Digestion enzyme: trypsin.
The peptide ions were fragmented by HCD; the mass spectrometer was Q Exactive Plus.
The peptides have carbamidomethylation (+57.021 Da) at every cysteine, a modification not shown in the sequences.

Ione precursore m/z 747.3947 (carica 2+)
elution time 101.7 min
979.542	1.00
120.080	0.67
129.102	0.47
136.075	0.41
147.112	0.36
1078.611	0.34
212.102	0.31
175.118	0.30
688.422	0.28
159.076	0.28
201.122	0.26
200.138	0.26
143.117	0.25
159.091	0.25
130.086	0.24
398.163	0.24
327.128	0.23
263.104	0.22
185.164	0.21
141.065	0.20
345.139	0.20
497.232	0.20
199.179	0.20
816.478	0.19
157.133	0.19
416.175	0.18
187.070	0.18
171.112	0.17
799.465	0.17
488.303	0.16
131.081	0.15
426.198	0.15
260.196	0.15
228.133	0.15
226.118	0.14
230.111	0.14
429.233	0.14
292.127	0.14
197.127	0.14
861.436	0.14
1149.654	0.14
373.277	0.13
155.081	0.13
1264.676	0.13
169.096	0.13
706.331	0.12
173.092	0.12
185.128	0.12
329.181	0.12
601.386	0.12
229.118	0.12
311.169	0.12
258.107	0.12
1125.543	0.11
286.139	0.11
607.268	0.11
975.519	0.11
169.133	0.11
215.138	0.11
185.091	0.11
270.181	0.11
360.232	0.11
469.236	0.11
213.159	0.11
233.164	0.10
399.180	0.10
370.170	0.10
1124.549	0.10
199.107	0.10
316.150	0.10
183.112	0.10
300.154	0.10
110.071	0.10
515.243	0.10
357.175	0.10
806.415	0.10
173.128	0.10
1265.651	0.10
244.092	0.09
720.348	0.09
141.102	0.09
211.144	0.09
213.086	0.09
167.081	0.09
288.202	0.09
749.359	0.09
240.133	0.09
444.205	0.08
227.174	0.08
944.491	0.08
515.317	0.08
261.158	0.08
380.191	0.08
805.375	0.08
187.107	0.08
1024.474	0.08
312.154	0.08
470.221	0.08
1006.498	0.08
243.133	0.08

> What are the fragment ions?
- y8, 979.542
- y1-H2O, 129.102
- Y immonium, 136.075
- y1, 147.112
- y9, 1078.611
- b3-H2O, 212.102
- y6, 688.422
- b2, 159.076
- y1-NH3, 130.086
- b5-H2O, 398.163
- b4-H2O, 327.128
- b2-H2O, 141.065
- b4, 345.139
- b6-H2O, 497.232
- y7, 816.478
- b5, 416.175
- y4, 488.303
- a2, 131.081
- y2, 260.196
- b3, 230.111
- internal-SLDI, 429.233
- y10, 1149.654
- y3, 373.277
- y11, 1264.676
- internal-QSL, 329.181
- y5, 601.386
- internal-QSL-H2O, 311.169
- internal-ADA, 258.107
- internal-DAV, 286.139
- internal-SLD, 316.150
- b6, 515.243
- internal-ADAV, 357.175
- internal-QSLD, 444.205

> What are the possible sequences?
GTADAVYQSLDIIK [99%]

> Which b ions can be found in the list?
b2, b3, b4, b5 and b6.

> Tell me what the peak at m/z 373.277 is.
The peak at m/z 373.277 belongs to y3, i.e. the last 3 residues (IIK), charge 1+.

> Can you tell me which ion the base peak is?
m/z 979.542 is y8: the last 8 residues (YQSLDIIK), charge 1+.

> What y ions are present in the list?
y1, y2, y3, y4, y5, y6, y7, y8, y9, y10 and y11.